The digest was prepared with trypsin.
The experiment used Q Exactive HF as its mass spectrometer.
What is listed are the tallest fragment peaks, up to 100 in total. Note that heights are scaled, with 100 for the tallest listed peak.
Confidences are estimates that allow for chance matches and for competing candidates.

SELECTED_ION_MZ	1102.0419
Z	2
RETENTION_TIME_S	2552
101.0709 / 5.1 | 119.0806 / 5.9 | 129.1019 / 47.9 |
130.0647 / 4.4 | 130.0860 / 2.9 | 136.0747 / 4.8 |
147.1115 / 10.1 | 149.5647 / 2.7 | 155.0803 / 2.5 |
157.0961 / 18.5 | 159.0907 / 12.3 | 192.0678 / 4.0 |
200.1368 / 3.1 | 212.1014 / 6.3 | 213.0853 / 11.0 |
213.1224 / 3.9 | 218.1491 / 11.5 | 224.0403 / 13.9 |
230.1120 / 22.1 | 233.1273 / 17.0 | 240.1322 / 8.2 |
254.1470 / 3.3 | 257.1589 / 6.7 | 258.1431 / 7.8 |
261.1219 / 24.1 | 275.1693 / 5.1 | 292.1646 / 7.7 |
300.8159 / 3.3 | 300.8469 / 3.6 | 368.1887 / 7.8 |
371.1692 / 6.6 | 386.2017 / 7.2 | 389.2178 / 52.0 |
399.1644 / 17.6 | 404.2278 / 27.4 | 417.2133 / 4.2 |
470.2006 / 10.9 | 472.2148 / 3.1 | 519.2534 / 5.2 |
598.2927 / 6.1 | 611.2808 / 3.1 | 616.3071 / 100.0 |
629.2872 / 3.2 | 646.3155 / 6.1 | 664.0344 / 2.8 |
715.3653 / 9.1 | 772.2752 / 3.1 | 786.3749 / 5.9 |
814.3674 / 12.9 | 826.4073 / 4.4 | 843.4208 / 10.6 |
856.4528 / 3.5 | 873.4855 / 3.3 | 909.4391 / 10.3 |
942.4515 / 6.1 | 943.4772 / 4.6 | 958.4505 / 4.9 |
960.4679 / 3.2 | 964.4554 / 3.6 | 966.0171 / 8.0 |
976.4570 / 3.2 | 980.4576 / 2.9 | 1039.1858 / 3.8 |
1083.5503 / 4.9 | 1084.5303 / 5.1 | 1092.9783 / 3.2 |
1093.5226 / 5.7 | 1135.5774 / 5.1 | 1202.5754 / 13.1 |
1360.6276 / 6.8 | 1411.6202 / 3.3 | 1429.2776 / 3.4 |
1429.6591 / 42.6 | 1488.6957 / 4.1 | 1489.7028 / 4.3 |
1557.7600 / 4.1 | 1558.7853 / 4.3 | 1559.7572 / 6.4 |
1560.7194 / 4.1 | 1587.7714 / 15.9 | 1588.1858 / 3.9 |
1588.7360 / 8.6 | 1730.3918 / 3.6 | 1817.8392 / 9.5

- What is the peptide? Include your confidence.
  GVTQPYKPSTWDQVPDWAK
How sure: very strong, 99%

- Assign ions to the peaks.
  616.3071 -> y5 | 389.2178 -> internal PYK | 129.1019 -> a2 | 1429.6591 -> y12 | 404.2278 -> y3 | 261.1219 -> internal PY | 230.1120 -> internal TQ | 157.0961 -> b2 | 399.1644 -> internal PDW | 233.1273 -> internal PY-CO | 1587.7714 -> b14 | 159.0907 -> immonium W | 218.1491 -> y2 | 213.0853 -> internal PD | 470.2006 -> internal PDWA | 843.4208 -> y7 | 909.4391 -> y15^2 | 147.1115 -> y1 | 715.3653 -> y6 | 240.1322 -> b3-H2O | 368.1887 -> b4-H2O | 258.1431 -> b3 | 292.1646 -> internal YK | 386.2017 -> b4 | 1360.6276 -> b12 | 212.1014 -> internal TQ-H2O | 646.3155 -> b6 | 598.2927 -> y5-H2O | 1093.5226 -> p-NH3^2 | 519.2534 -> y4 | 101.0709 -> immonium Q | 958.4505 -> y8 | 136.0747 -> immonium Y | 826.4073 -> y7-NH3 | 1489.7028 -> b13 iso1 | 1557.7600 -> y13 | 1488.6957 -> b13 | 964.4554 -> y16-H2O^2 | 629.2872 -> b6-NH3 | 200.1368 -> y2-H2O | 472.2148 -> internal PSTW | 130.0860 -> y1-NH3

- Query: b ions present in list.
  b2, b3, b4, b6, b12, b13 and b14.

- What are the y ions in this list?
  y1, y2, y3, y4, y5, y6, y7, y8, y12, y13 and y15.

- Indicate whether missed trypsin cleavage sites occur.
  None.